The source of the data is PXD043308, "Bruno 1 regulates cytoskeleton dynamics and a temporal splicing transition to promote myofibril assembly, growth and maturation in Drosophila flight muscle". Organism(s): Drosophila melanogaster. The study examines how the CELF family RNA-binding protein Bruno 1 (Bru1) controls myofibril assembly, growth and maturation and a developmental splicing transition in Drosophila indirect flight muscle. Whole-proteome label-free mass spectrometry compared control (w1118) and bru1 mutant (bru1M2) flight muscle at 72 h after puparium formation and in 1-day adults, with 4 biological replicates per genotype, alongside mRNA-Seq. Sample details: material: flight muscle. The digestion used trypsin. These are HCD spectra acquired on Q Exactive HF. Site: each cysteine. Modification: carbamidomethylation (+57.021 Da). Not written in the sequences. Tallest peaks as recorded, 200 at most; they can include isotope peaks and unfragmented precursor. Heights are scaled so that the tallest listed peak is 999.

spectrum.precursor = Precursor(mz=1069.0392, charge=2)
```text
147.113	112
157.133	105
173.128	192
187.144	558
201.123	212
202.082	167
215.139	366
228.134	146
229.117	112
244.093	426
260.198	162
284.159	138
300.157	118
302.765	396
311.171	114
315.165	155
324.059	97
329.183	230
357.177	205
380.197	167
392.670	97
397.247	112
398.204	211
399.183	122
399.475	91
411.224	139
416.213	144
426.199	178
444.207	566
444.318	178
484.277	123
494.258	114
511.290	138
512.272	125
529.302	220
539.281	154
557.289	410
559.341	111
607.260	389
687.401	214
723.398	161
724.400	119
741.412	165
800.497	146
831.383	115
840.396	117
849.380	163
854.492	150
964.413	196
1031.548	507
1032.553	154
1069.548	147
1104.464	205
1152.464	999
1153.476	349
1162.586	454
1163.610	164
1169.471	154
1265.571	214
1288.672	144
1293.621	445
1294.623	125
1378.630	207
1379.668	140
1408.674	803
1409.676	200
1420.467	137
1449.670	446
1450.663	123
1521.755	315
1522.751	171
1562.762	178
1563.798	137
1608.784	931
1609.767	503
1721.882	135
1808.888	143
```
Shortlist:
1. TLNSLSLDMMCALQDALLK (99%)
Explained intensity: 52%
Backbone bonds with an ion: 15 of 18
Source protein: Enoyl-CoA hydratase domain-containing protein 3, mitochondrial (Dmel\CG6984, Q7K1C3)
Location: 52-70
Marked peaks: 147.11: y1, 173.13: internal SL-CO, 187.14: a2, 201.12: internal SL, 202.08: internal NS, 215.14: b2, 228.13: internal LN, 229.12: internal LD, 244.09: internal QD, 260.20: y2, 300.16: internal DAL, 311.17: b3-H2O, 315.17: internal LNS, 329.18: b3, 357.18: internal LQD, 398.20: b4-H2O, 399.18: b4-NH3, 416.21: b4, 444.32: y4, 511.29: b5-H2O, 512.27: b5-NH3, 529.30: b5, 559.34: y5, 687.40: y6, 800.50: y7, 854.49: y8-NH3, 1031.55: y9, 1032.55: y9 iso1, 1162.59: y10, 1293.62: y11, 1294.62: y11 iso1, 1408.67: y12, 1409.68: y12 iso1, 1521.76: y13, 1522.75: y13 iso1, 1608.78: y14, 1721.88: y15, 1808.89: y16